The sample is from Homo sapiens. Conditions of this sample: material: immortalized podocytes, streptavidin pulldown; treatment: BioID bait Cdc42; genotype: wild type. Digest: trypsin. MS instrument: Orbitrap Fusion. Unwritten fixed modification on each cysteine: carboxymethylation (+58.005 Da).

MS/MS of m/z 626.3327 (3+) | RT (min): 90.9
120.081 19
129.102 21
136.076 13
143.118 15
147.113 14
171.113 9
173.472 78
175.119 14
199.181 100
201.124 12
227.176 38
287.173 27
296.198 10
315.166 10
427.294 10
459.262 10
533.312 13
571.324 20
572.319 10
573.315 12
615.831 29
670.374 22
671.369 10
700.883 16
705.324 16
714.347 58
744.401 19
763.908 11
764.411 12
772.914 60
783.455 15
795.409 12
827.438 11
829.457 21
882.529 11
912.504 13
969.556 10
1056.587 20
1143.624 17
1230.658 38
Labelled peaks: none
Rank 1: no reliable match